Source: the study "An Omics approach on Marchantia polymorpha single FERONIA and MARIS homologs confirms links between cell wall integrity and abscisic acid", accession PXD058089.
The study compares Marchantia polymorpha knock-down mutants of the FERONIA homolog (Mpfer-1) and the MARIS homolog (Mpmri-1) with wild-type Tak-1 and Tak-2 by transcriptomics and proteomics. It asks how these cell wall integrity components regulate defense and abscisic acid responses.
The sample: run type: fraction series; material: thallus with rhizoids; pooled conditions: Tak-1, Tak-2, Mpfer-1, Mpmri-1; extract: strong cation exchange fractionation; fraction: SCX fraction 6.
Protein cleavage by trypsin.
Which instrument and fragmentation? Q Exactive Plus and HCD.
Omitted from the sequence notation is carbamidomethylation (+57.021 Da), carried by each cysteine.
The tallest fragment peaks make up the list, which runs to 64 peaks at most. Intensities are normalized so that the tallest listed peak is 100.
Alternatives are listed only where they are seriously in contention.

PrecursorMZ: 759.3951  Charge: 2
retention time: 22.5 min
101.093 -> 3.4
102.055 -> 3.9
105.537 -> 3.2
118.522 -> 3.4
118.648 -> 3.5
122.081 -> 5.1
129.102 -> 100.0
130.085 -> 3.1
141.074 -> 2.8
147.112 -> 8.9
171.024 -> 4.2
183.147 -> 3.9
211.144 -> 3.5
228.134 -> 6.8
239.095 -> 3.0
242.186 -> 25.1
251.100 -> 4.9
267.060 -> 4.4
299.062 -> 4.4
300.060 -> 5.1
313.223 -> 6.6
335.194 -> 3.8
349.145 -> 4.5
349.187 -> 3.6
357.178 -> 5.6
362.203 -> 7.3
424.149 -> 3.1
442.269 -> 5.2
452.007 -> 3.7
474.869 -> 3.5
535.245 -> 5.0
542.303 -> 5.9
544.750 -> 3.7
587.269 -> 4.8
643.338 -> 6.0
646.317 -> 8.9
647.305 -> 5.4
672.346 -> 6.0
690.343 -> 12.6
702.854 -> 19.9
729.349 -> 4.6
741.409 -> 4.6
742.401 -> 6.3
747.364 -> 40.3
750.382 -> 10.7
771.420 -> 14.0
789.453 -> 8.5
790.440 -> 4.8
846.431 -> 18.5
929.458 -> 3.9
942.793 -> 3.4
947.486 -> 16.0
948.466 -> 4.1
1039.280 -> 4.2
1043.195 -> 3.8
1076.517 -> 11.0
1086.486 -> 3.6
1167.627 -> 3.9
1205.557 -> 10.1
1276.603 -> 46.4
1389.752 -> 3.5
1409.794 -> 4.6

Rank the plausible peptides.
LKAEETVGPNGSSTK
Chance of being right: 0.99

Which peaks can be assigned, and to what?
- 147.11: y_1+
- 335.19: y_3+
- 690.34: y_7+
- 747.36: y_8+
- 846.43: y_9+
- 947.49: y_10+
- 1076.52: y_11+
- 1205.56: y_12+
- 1276.60: y_13+
- 702.85: y_14++
- 242.19: b_2+
- 313.22: b_3+
- 442.27: b_4+
- 672.35: b_6+
- 771.42: b_7+
- 129.10: y_1-H2O+
- 130.09: y_1-NH3+
- 729.35: y_8-H2O+
- 929.46: y_10-H2O+
- 750.38: p-H2O++
- 102.06: Imm-E

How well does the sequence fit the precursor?
Error in ppm: +1.5 (calculated m/z 759.3939).

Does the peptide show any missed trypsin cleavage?
1, namely after K2.

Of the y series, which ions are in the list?
y1, y3, y7, y8, y9, y10, y11, y12, y13 and y14.

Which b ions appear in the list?
b2, b3, b4, b6 and b7.